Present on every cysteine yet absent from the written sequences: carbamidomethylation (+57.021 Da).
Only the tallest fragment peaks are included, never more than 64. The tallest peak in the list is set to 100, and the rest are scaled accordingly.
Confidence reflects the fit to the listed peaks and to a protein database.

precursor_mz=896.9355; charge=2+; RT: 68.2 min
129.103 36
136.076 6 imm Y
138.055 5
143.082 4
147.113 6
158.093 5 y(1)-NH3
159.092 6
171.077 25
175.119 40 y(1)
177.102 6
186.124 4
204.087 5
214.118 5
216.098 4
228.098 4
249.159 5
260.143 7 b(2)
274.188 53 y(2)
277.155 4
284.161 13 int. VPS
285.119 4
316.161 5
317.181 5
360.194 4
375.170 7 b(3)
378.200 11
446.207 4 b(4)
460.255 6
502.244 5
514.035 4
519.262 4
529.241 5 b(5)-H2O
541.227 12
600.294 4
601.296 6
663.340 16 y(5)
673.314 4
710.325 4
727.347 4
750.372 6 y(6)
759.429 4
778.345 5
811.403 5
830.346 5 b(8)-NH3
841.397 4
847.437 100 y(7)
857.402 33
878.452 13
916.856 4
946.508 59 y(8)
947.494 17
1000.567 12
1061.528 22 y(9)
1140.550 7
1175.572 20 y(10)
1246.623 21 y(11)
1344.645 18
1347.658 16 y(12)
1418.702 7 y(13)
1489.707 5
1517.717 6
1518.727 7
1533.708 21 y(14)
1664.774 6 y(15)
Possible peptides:
- KMDATANDVPSPYEVR 99%
Modifications: none
Calculated monoisotopic mass: 1791.8461 Da
Matched intensity: 56%
Bond coverage: 13 of 15
Source protein: Protein disulfide-isomerase A3 (PDIA3, P30101)
Organism: Homo sapiens
Residues the ladder does not order: P12-E14

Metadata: The analysed material came from Homo sapiens. The sample: material: colon mucosa biopsy (sigmoid); clinical group: healthy control; method: nanoLC C18, Q Exactive Plus, positive DDA, label-free. Fragmentation: HCD.